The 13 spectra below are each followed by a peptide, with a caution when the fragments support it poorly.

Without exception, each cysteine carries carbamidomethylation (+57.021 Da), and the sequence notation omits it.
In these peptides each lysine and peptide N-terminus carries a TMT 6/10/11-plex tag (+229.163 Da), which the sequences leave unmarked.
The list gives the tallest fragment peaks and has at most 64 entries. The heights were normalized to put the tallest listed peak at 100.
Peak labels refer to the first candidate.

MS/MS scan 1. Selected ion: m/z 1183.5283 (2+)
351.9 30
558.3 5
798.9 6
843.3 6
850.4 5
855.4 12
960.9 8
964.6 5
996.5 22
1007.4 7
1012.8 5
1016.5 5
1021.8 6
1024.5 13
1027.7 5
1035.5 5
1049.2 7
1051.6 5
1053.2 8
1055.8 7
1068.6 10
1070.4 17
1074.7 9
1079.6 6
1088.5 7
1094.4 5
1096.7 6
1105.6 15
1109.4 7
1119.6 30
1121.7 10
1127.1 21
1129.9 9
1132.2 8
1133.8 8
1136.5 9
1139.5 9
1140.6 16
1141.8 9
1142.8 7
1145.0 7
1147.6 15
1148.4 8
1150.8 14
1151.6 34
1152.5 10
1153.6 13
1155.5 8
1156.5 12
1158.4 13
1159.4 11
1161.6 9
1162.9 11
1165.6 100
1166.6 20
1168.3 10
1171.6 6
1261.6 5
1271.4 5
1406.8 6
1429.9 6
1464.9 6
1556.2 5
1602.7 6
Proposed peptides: no peptide assigned
Neutral mass: 2365.042 Da

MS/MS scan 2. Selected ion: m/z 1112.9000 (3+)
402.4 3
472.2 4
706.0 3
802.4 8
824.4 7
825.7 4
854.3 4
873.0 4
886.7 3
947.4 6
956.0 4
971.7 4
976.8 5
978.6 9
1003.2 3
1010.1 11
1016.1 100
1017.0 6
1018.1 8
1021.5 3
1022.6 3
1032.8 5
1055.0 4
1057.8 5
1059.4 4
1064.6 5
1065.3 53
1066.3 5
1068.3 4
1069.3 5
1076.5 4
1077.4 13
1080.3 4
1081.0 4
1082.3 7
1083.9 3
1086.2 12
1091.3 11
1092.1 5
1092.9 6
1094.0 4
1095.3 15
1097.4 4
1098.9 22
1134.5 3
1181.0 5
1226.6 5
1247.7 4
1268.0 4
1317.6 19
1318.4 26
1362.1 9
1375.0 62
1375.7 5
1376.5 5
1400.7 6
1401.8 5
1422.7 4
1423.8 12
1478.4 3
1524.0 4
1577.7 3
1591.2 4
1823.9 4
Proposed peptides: no reliable match
Neutral mass: 3335.678 Da

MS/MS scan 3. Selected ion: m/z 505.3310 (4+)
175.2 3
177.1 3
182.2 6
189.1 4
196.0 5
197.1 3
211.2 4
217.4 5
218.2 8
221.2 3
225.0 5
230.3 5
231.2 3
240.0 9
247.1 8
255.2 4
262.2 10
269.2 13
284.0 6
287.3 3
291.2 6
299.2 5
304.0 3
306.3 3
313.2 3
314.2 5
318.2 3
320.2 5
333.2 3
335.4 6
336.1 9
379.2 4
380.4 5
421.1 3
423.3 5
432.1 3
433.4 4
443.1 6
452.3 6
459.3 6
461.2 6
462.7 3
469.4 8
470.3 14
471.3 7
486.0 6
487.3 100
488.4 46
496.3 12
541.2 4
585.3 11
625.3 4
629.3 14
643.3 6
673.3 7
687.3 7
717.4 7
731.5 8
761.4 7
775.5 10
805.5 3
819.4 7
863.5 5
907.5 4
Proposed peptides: no peptide assigned
Neutral mass: 2017.295 Da

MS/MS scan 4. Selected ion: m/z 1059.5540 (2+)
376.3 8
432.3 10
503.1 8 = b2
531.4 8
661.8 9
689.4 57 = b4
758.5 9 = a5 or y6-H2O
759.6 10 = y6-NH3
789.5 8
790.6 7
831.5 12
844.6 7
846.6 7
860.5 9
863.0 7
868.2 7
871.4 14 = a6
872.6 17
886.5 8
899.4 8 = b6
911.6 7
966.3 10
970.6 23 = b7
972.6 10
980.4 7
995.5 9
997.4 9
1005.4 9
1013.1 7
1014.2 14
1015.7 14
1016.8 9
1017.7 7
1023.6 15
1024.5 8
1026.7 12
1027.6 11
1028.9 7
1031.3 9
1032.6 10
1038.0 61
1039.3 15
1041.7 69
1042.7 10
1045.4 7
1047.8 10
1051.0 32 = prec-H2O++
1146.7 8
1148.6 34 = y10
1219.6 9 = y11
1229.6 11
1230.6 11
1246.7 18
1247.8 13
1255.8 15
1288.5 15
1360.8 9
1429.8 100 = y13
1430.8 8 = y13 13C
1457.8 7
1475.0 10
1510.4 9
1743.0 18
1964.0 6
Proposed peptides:
- WSADPLAPGAFCTQIVR, 75%
Neutral mass: 2117.093 Da

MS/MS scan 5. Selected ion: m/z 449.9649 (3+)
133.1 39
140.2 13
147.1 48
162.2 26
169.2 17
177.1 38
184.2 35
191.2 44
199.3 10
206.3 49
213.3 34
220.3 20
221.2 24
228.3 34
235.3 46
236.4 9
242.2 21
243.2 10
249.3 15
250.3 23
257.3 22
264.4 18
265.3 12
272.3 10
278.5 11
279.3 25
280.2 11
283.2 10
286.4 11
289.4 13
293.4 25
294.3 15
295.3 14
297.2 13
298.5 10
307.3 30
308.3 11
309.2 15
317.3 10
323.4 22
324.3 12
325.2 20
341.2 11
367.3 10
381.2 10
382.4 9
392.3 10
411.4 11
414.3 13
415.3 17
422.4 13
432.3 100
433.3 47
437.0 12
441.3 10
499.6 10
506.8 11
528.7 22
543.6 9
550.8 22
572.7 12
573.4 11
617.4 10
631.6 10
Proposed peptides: unidentified
Neutral mass: 1346.873 Da

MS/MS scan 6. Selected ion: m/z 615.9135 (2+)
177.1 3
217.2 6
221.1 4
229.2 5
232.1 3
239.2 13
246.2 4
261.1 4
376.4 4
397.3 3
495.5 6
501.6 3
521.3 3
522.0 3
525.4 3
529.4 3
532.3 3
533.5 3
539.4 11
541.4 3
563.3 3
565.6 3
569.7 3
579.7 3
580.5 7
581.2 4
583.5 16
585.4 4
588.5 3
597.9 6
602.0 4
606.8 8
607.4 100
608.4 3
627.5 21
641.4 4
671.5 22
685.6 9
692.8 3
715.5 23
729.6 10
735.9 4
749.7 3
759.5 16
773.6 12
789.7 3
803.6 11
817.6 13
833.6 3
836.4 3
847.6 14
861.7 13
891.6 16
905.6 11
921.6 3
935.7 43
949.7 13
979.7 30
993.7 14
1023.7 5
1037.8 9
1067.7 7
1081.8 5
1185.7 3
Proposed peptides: unknown
Neutral mass: 1229.812 Da

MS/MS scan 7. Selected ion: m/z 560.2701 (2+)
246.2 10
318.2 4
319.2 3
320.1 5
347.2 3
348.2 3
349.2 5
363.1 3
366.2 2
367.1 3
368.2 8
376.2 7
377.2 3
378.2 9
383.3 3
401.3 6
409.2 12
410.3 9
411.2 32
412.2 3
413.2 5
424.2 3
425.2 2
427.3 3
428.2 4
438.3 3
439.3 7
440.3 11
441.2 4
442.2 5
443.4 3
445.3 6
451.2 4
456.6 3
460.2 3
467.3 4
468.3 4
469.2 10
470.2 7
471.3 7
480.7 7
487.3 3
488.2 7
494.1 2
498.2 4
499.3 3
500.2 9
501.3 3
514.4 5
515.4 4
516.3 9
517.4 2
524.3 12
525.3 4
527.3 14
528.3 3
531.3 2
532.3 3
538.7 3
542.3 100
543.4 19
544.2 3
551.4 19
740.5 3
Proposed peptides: unknown
Neutral mass: 1118.526 Da

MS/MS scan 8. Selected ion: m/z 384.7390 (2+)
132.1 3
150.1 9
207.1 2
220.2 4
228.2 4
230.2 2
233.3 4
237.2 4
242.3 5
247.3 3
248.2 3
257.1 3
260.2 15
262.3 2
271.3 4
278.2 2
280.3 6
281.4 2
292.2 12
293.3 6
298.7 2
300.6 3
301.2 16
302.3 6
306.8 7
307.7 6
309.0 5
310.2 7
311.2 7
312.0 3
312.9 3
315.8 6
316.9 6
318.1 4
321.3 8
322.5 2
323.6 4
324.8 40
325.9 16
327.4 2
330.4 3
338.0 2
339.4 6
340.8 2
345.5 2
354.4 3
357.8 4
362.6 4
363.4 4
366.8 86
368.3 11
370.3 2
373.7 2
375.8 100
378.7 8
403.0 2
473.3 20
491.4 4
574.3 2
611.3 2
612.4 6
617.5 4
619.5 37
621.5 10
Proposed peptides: not identified
Neutral mass: 767.463 Da

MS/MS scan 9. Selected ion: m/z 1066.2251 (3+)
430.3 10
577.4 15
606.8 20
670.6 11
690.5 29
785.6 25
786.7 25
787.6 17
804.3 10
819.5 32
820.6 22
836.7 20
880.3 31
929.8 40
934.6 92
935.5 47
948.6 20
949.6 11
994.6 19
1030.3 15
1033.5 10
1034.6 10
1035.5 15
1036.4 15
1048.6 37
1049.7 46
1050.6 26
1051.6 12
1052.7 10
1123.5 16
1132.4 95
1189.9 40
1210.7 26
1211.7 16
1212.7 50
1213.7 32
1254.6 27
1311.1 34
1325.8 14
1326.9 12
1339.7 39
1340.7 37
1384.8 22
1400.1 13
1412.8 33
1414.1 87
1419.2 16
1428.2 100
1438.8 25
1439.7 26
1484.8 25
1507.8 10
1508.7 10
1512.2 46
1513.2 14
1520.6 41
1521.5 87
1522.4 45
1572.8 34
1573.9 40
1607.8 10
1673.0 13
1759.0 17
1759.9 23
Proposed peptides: none found
Neutral mass: 3195.653 Da

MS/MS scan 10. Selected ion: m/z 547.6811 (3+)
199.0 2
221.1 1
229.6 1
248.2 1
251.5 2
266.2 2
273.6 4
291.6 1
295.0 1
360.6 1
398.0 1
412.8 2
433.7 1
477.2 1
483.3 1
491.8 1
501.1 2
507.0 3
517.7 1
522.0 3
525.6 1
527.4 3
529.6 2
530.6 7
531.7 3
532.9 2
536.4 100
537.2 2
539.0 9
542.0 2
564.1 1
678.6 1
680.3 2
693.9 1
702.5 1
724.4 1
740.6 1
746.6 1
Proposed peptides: no peptide assigned
Neutral mass: 1640.021 Da

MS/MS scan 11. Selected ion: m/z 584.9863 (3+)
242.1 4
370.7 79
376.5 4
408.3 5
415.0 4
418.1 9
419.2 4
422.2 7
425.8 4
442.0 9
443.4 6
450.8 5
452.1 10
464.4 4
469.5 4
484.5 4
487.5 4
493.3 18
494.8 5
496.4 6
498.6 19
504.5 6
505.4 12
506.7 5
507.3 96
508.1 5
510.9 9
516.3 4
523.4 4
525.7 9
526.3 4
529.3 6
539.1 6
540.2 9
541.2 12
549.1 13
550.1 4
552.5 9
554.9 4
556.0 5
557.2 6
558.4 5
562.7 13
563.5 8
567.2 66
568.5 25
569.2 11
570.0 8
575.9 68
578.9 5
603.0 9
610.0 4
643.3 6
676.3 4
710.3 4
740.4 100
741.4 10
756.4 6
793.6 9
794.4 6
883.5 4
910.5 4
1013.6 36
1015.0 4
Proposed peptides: no peptide assigned
Neutral mass: 1751.937 Da

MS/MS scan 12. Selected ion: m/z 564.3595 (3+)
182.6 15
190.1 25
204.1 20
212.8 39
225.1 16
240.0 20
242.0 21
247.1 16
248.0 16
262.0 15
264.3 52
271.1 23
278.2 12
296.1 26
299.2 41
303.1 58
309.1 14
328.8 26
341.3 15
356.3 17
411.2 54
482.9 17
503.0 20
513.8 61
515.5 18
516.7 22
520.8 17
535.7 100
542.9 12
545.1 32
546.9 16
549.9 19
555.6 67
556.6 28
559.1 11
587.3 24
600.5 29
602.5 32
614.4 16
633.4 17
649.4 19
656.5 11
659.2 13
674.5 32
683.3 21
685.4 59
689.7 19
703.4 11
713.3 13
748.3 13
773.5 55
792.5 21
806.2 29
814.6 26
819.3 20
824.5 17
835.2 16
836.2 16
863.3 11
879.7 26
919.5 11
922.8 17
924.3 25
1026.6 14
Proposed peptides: no peptide assigned
Neutral mass: 1690.057 Da

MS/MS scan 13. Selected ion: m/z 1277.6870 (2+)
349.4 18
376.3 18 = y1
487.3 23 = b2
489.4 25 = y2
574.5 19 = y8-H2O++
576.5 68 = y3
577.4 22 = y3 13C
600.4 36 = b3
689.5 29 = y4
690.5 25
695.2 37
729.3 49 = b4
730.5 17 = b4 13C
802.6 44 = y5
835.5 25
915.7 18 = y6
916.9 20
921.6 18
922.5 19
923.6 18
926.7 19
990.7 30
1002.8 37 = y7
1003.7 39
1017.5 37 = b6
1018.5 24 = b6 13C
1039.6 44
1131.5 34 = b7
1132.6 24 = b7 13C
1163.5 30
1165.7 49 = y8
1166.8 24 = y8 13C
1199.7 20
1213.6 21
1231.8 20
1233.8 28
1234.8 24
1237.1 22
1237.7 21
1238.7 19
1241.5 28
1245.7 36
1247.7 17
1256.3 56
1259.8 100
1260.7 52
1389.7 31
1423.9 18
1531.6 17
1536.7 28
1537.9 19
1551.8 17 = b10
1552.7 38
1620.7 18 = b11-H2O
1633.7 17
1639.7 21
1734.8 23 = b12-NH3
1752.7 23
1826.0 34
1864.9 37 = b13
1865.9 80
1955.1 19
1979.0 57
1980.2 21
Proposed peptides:
- QEIECQNQEYSLLLSIK picked at isotope +1, 90%
Backbone bonds with an ion: 13 of 16 | Neutral mass: 2553.359 Da (M+1 peak) | Order taken from the database: Q1-E2, C5-Q6, Q8-E9

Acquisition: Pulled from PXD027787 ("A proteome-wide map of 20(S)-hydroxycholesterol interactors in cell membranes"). The analysed material came from Mus musculus. Sample conditions: strain: NIH3T3; material: cell lysate; extract: biotinylated 20(S)-hydroxycholesterol probe pulldown; method: TMT6plex labelling, real-time search. The digest was prepared with trypsin. The technique used to fragment the peptides was CID. MS2 resolution: low (0.5 m/z tolerance).